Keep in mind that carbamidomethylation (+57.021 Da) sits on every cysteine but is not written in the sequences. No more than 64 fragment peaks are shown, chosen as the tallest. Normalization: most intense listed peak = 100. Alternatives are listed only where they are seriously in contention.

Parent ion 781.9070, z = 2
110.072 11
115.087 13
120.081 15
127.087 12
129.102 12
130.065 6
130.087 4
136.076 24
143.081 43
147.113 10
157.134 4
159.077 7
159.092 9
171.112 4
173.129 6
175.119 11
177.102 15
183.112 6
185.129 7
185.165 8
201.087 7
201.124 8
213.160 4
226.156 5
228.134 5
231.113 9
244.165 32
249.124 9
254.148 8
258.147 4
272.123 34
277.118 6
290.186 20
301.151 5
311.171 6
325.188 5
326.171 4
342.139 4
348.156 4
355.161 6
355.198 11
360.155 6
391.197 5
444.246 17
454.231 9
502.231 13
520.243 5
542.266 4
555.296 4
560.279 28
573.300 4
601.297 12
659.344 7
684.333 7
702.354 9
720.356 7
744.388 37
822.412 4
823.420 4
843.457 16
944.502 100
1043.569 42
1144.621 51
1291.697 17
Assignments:
y1 +K 147.11
y2 +P 244.17
y4 +AE 444.25
y7 +NSV 744.39
y8 +V 843.46
y9 +T 944.50
y10 +V 1043.57
y11 +T 1144.62
y12 +F 1291.70
b2 +AA 143.08
b3 +E 272.12
b5 +FT 520.24
b7 +VT 720.36
y1-18 129.10
y1-17 130.09
y2-18 226.16
y3-18 355.20
b5-18 502.23
b6-18 601.30
a2 115.09
int(VA) 171.11
int(TV-28) 173.13
int(TV-18) 183.11
int(AE) 201.09
int(TV) 201.12
int(FT-18) 231.11
int(FT) 249.12
int(SVA) 258.15
int(EF) 277.12
int(VNS) 301.15
int(AEF) 348.16
immonium F 120.08
Leading candidate: AAEFTVTVNSVAEPK (prob. 0.99)
PTMs: none
Molecular formula: C69H111N17O24
Monoisotopic mass: 1561.7988 Da
Precursor error: +0.4 ppm
Explained intensity: 68%
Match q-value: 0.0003
Species: Pseudomonas aeruginosa
Residues the ladder does not order: N9-V11, A12-E13

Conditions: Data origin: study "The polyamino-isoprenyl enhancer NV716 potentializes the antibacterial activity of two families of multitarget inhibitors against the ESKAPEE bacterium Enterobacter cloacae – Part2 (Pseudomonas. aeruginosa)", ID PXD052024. Organism(s): Pseudomonas aeruginosa BWHPSA046. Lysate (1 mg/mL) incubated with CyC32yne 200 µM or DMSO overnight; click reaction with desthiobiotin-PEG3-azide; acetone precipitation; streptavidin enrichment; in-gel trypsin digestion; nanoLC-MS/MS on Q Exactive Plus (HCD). Conditions of this sample: strain: PAO1; material: total cell lysate; extract: streptavidin enrichment of desthiobiotin-clicked proteins. Enzymatic digestion was performed using trypsin. Spectra from Q Exactive Plus. Fragment m/z values are singly charged equivalents where a charge could be assigned, and as recorded otherwise.